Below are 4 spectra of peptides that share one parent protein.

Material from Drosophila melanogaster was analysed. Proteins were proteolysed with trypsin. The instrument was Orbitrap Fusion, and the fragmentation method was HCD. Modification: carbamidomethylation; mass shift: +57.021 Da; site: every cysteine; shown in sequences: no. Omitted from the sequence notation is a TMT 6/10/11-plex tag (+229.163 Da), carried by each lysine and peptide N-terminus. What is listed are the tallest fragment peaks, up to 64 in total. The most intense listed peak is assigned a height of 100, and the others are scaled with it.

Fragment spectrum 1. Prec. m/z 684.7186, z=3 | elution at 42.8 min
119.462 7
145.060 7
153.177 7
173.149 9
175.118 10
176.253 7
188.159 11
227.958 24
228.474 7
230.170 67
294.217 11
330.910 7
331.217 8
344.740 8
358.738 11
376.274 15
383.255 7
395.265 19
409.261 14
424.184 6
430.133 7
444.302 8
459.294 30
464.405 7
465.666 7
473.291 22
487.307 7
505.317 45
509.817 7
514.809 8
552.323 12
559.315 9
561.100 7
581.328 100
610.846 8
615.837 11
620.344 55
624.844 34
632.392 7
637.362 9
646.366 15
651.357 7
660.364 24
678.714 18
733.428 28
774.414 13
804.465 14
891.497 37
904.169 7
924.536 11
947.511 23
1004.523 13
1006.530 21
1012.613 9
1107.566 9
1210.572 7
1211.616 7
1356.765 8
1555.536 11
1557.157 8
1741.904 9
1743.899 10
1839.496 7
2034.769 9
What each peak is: 376.27 = y1 | 505.32 = y2 | 620.34 = y3 | 733.43 = y4 | 804.47 = y5 | 891.50 = y6 | 1006.53 = y7 | 1107.57 = y8 | 294.22 = b1^2 | 358.74 = b2^2 | 409.26 = b3^2 | 473.29 = b4^2 | 581.33 = b6^2 | 624.84 = b7^2 | 660.36 = b8^2 | 774.41 = b10^2 | 487.31 = y2-H2O | 514.81 = b5-H2O^2 | 615.84 = b7-H2O^2 | 651.36 = b8-H2O^2 | 678.71 = prec-H2O^3 | 230.17 = whole tag
Sequences that fit:
1) KETQTDSAIDEK (99%)

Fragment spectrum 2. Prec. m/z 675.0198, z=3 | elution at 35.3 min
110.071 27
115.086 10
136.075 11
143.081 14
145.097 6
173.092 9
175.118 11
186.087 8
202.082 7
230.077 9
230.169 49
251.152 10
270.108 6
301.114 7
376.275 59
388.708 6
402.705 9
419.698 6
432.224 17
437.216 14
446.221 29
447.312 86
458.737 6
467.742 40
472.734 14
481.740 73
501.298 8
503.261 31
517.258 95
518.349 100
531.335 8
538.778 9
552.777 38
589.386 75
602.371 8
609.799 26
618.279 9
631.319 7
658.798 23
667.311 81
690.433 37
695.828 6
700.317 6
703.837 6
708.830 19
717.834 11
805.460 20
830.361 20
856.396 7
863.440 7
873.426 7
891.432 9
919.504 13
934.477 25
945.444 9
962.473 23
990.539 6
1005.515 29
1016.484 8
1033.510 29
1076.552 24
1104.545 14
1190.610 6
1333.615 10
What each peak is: 376.28 = y1 | 447.31 = y2 | 518.35 = y3 | 589.39 = y4 | 690.43 = y5 | 805.46 = y6 | 919.50 = y7 | 990.54 = y8 | 501.30 = b2 | 251.15 = b2^2 | 402.71 = b5^2 | 891.43 = b6 | 446.22 = b6^2 | 962.47 = b7 | 481.74 = b7^2 | 1033.51 = b8 | 517.26 = b8^2 | 1104.55 = b9 | 552.78 = b9^2 | 609.80 = b10^2 | 1333.62 = b11 | 667.31 = b11^2 | 717.83 = b12^2 | 873.43 = b6-H2O | 437.22 = b6-H2O^2 | 945.44 = b7-NH3 | 472.73 = b7-H2O^2 | 1016.48 = b8-NH3 | 658.80 = b11-NH3^2 | 708.83 = b12-H2O^2 | 863.44 = a6 | 934.48 = a7 | 1005.52 = a8 | 1076.55 = a9 | 115.09 = AA-CO internal | 143.08 = AA internal | 145.10 = TA-CO internal | 173.09 = TA internal | 186.09 = AN internal | 202.08 = ND-CO internal | 230.08 = ND internal | 301.11 = AND internal | 230.17 = whole tag
Sequences that fit:
1) RDESSSAAANDTAAAK (99%)

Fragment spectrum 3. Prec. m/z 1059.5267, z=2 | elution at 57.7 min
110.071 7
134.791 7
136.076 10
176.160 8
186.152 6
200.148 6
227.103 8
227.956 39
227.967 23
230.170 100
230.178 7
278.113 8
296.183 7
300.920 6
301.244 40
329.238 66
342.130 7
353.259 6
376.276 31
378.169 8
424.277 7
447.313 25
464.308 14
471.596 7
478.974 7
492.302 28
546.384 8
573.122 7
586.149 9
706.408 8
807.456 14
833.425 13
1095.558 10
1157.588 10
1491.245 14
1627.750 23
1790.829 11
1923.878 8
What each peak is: 376.28 = y1 | 447.31 = y2 | 546.38 = y3 | 706.41 = y4 | 807.46 = y5 | 329.24 = b1 | 492.30 = b2 | 833.43 = b5 | 301.24 = a1 | 464.31 = a2 | 227.10 = PE internal | 342.13 = PED internal | 136.08 = immonium Y | 230.17 = whole tag
Sequences that fit:
1) VYPEDEGEYTCVAK (99%)

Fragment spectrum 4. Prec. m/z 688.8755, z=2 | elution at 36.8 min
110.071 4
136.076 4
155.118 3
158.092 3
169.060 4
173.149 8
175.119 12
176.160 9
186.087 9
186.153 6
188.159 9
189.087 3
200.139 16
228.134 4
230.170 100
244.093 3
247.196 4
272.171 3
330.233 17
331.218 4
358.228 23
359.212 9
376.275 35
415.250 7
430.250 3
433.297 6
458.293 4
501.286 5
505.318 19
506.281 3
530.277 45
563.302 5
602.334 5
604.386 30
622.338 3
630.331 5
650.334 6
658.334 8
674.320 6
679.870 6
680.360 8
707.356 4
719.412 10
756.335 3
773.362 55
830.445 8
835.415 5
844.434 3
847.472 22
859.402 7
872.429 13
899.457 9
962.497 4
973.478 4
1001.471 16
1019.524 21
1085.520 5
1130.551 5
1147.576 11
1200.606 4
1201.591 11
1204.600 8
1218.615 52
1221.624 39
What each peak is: 376.28 = y1 | 505.32 = y2 | 604.39 = y3 | 719.41 = y4 | 847.47 = y5 | 962.50 = y6 | 1019.52 = y7 | 358.23 = b1 | 415.25 = b2 | 530.28 = b3 | 658.33 = b4 | 773.36 = b5 | 872.43 = b6 | 1001.47 = b7 | 830.45 = y5-NH3 | 756.34 = b5-NH3 | 330.23 = a1 | 844.43 = a6 | 973.48 = a7 | 679.87 = prec-H2O^2 | 680.36 = prec-NH3^2 | 244.09 = DQ internal | 230.17 = whole tag
Sequences that fit:
1) QGDQDVEK (99%)

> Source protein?
Stretchin-Mlck, isoform U (Strn-Mlck, A0A0B4KG35).